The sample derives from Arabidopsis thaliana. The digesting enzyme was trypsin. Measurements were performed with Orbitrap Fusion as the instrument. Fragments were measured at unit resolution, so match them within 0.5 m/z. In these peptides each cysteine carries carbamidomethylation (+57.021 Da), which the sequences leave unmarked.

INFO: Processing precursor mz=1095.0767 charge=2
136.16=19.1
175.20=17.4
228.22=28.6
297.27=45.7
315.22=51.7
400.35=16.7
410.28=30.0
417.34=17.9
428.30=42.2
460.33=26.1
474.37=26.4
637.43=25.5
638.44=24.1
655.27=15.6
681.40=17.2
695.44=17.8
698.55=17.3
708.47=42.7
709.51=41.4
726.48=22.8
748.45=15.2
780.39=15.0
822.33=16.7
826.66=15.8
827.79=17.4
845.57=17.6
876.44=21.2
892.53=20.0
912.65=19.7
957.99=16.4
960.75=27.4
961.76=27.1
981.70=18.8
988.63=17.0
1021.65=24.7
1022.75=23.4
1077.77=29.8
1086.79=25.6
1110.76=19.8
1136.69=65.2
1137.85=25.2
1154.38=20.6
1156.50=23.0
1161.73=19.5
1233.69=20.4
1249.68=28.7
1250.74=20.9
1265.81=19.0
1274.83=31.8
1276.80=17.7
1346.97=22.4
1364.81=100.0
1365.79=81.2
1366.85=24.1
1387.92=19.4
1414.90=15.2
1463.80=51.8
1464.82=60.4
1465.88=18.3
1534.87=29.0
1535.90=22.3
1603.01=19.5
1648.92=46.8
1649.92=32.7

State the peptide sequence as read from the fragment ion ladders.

Precursor m/z 1095.0767, charge 2+, neutral mass 2188.139 Da.

y ladder (C-terminus first), start = water + proton (19.018):
y1 175.20: +156.18 = R
y3 417.34: +242.14 = perhaps E + L/I, or K/Q + N (order unknown)
y4 474.37: +57.03 = G
y6 708.47: +234.10 = perhaps A + Y, or F + S, or H + P, or M(+15.99) + S (order unknown)
y8 892.53: +184.06 = perhaps A + L/I, or P + S (order unknown)
y9 1021.65: +129.12 = E
y10 1136.69: +115.04 = D
y11 1249.68: +112.99 = L/I
y12 1364.81: +115.13 = D
y13 1463.80: +98.99 = V
y14 1534.87: +71.07 = A
y15 1648.92: +114.05 = N
Gap from the last y ion to MH+: 540.23 = a stretch of undetermined residues

b series read N-terminus first; origin at a proton (1.007):
b2 228.22: +227.21 = perhaps A + R, or K/Q + V, or L/I + N (order unknown)
b3 315.22: +87.00 = S
b4 428.30: +113.08 = L/I
b ion 726.48: +298.18 = a stretch of undetermined residues

Given the precursor mass, the b ion at 428.30 and the y ion at 1648.92 break bonds that are 112.93 apart: L/I

Putting the steps together: [227.21 Da]SLLNAVDLDE[184.06 Da][234.10 Da]G[242.14 Da]R. This is not a full sequence. Each L may be isoleucine.

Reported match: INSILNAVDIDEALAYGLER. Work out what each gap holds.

227.21 = IN (calculated 227.127)
184.06 = AL (calculated 184.121)
234.10 = AY (calculated 234.100)
242.14 = LE (calculated 242.127)
Total: 2188.138 Da calculated, 2188.139 Da from the precursor.

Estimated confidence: very high, 99%
Interpreted peaks:
| m/z | ion |
|---|---|
| 136.16 | imm. Y |
| 175.20 | y1 |
| 228.22 | b2 |
| 297.27 | b3-H2O |
| 315.22 | b3 |
| 400.35 | a4 or y3-NH3 |
| 410.28 | b4-H2O |
| 417.34 | y3 |
| 428.30 | b4 |
| 474.37 | y4 |
| 637.43 | y5 or b6-H2O |
| 698.55 | a7 |
| 708.47 | y6 |
| 726.48 | b7 |
| 892.53 | y8 |
| 912.65 | a9 |
| 981.70 | y18++ |
| 1021.65 | y9 |
| 1136.69 | y10 |
| 1137.85 | y10 13C |
| 1249.68 | y11 |
| 1250.74 | y11 13C |
| 1364.81 | y12 |
| 1365.79 | y12 13C |
| 1463.80 | y13 |
| 1464.82 | b14-NH3 |
| 1465.88 | b14-NH3 13C |
| 1534.87 | y14 |
| 1648.92 | y15 |
| 1649.92 | y15 13C |